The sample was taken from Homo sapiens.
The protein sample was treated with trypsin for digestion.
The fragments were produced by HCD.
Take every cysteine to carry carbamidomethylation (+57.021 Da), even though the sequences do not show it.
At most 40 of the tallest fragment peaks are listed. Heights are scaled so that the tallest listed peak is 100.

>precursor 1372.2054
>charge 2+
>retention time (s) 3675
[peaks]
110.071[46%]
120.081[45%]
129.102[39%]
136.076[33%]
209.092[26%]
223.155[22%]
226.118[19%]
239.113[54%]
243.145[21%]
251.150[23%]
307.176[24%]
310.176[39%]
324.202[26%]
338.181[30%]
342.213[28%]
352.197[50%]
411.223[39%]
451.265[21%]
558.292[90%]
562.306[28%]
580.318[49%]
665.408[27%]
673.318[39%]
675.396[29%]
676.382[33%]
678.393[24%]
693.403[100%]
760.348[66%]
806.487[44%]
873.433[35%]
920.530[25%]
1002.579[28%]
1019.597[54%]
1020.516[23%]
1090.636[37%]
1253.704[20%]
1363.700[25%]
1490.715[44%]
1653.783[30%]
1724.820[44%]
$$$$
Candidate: NKVTHILNVAYGVENAFLSDFTYK
Certainty: secure
Mods: none
Molecular formula: C127H191N31O37
Calculated mass: 2742.4017 Da
Mass error: -2.0 ppm
Share of listed intensity explained: 93%
Backbone bonds with an ion: 15 of 23
Source protein: Dual specificity protein phosphatase 19 (DUSP19, Q8WTR2)
Taxon: Homo sapiens
Order taken from the database: N1-K2, T4-H5, G12-F17, Y23-K24
Annotation: Imm-H at 110.071; Imm-F at 120.081; y1-H2O at 129.102; Imm-Y at 136.076; int. HI-CO at 223.155; b2-NH3 at 226.118; int. TH at 239.113; b2 at 243.145; int. HI at 251.150; y2 at 310.176; b3-H2O at 324.202; int. VTH at 338.181; b3 at 342.213; int. THI at 352.197; y3 at 411.223; int. VTHI at 451.265; y4 at 558.292; b5-H2O at 562.306; b5 at 580.318; a6 at 665.408; y5 at 673.318; b6-H2O at 675.396; b6-NH3 at 676.382; b6 at 693.403; y6 at 760.348; b7 at 806.487; y7 at 873.433; b8 at 920.530; b9-NH3 at 1002.579; b9 at 1019.597; b10 at 1090.636; b11 at 1253.704; precursor-NH3(2+) at 1363.700; y13 at 1490.715; y14 at 1653.783; y15 at 1724.820